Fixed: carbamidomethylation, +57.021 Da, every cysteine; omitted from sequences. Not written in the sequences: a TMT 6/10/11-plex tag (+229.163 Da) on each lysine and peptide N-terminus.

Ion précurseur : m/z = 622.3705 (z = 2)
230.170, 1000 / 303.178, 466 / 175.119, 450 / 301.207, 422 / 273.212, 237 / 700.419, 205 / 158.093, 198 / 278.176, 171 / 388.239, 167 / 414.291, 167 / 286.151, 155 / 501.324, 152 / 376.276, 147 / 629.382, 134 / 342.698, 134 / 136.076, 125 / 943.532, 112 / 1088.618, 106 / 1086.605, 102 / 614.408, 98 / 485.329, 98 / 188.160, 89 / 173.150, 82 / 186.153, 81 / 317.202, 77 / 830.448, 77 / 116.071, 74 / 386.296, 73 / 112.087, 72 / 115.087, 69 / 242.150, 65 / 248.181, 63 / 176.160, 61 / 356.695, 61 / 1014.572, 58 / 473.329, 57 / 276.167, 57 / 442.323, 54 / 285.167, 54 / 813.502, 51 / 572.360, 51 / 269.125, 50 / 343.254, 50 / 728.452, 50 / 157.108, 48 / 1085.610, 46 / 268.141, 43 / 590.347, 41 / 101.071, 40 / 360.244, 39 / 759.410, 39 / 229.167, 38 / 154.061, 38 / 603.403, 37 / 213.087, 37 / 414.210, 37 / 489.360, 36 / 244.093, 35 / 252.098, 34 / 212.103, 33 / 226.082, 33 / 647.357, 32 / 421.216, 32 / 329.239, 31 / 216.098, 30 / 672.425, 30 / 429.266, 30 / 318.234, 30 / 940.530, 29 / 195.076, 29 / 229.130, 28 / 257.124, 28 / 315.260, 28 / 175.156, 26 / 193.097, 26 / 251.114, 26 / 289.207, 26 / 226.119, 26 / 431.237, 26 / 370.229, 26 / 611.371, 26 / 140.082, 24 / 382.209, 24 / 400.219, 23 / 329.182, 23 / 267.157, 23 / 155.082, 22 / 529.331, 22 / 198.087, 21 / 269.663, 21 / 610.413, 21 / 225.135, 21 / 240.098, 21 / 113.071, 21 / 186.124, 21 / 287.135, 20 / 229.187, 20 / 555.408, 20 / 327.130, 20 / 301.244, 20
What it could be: {"ALASGALQGAR": 0.99}
PTMs: only the fixed ones | Chemical formula: C50[13C]4H95N16[15N]O16 | Error: +1.4 ppm | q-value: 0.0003 | Measured neutral mass: 1242.726 Da
Fragment assignments:
| m/z | ion |
|---|---|
| 101.07 | immonium Q |
| 112.09 | immonium R-NH3 |
| 157.11 | y1-H2O |
| 158.09 | y1-NH3 |
| 175.12 | y1 |
| 198.09 | int. ASG-H2O |
| 216.10 | int. ASG |
| 229.13 | y2-NH3 |
| 230.17 | cleaved tag |
| 242.15 | int. GAL |
| 257.12 | int. QGA |
| 273.21 | a1 |
| 285.17 | y3-H2O |
| 286.15 | y3-NH3 |
| 287.14 | int. ASGA |
| 301.21 | b1 |
| 303.18 | y3 |
| 329.18 | int. LASG |
| 386.30 | a2 |
| 414.21 | y4-NH3 |
| 414.29 | b2 |
| 431.24 | y4 |
| 485.33 | b3 |
| 572.36 | b4 |
| 611.37 | b5-H2O |
| 629.38 | b5 |
| 672.43 | a6 |
| 700.42 | b6 |
| 759.41 | y8 |
| 813.50 | b7 |
| 830.45 | y9 |
| 943.53 | y10 |

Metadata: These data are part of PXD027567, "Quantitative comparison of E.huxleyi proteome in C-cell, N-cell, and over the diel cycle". The specimen is from Emiliania huxleyi. Protease: trypsin. The spectra come from Q Exactive HF, and fragmentation was by HCD.